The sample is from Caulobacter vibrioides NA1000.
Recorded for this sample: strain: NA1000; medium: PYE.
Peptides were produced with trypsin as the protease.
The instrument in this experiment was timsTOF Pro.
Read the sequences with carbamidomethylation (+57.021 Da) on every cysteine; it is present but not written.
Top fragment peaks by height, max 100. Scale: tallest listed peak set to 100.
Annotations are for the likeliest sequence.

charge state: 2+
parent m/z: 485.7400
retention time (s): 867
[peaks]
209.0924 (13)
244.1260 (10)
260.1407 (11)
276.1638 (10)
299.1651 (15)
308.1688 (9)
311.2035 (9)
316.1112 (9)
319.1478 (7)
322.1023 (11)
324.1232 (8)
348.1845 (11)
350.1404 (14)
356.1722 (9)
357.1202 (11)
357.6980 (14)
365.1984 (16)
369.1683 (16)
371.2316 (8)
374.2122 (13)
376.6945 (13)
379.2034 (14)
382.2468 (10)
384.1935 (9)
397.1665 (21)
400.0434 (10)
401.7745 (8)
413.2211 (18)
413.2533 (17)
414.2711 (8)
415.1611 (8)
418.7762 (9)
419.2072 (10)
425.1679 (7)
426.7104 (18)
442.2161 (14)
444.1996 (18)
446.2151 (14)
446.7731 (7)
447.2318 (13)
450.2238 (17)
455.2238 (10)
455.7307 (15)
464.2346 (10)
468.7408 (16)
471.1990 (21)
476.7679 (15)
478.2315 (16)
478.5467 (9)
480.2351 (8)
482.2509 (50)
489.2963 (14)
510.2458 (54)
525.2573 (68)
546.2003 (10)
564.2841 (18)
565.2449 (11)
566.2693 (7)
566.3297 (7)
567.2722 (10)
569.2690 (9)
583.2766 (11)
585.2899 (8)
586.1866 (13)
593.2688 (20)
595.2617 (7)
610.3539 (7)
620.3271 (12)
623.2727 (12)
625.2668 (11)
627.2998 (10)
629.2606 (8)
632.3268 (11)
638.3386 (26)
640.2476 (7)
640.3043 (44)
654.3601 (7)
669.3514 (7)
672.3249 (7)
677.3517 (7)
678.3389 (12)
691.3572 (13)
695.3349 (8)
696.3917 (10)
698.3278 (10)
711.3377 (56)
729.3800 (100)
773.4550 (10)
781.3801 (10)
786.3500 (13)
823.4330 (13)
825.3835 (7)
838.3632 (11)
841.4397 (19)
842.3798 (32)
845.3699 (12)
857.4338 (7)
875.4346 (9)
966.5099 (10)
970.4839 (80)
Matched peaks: 446.2151 [y4], 583.2766 [y5], 640.3043 [y6], 711.3377 [y7], 356.1722 [y7^2], 842.3798 [y8], 260.1407 [b2], 525.2573 [b5], 638.3386 [b6], 348.1845 [b7^2], 316.1112 [y3-NH3], 623.2727 [y6-NH3], 620.3271 [b6-H2O], 677.3517 [b7-H2O], 678.3389 [b7-NH3], 308.1688 [int GHL], 379.2034 [int AGHL]
Proposed sequence: KMAGHLGQE
Confidence: confident, 99%
Modified residues: none
Formula: C40H67N13O13S
Monoisotopic mass: 969.4702 Da
Precursor error: -4.9 ppm
Cleavages seen: 7 of 8
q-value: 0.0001
Source protein: Large ribosomal subunit protein uL3 (rplC, Q9A8V3)
Location: 166-174
Observed mass: 969.465 Da
Peptide ends: one end was not made by the enzyme
Stretches of unproven order: Q8-E9